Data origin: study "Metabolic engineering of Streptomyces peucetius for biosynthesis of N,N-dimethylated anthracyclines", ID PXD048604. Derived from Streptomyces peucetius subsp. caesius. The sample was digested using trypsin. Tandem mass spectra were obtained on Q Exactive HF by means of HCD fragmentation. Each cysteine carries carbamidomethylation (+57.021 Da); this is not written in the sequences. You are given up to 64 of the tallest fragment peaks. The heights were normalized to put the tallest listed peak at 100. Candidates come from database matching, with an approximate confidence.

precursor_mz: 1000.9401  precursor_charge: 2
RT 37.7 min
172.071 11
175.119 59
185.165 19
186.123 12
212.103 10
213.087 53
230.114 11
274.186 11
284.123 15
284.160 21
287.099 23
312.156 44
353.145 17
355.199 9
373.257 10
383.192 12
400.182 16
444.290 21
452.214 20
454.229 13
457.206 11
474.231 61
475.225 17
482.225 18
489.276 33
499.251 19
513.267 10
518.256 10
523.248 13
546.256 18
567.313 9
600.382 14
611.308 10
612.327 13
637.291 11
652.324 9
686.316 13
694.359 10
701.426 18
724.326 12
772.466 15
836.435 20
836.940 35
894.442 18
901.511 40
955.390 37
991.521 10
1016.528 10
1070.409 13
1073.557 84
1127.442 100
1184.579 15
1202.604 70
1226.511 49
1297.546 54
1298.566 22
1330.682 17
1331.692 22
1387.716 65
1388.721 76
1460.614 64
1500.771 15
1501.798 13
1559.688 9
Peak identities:
1127.442	y10+
1460.614	y13+
474.231	y4+
175.119	y1+
1297.546	y12+
1226.511	y11+
312.156	internal PDV
955.390	y8+
546.256	internal PDVYA
284.123	internal APD
1070.409	y9+
686.316	b7-H2O+
523.248	b6-H2O+
383.192	internal APDV
724.326	y6+
457.206	y4-NH3+
637.291	y5+
230.114	b3+
212.103	b3-H2O+
1559.688	y14+
Plausible peptides:
1) ASAPDVYAVGDCASYPSDR, 99%
PTMs: only the fixed ones
Monoisotopic mass: 1999.8582 Da
Precursor mass error: +3.7 ppm
Share of listed intensity explained: 38%
Cleavages seen: 12 of 18
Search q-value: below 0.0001
Precursor neutral mass: 1999.866 Da
Probable second peptide in the scan: VLDGNLGKEGDEATGVAVVR/2 at m/z 1000.03, with y2+ 274.186, y3+ 373.257, y4+ 444.290, b5+ 499.251, y6+ 600.382, y7+ 701.426, y8+ 772.466, y9+ 901.511, y11+ 1073.557, y12+ 1202.604, y14+ 1387.716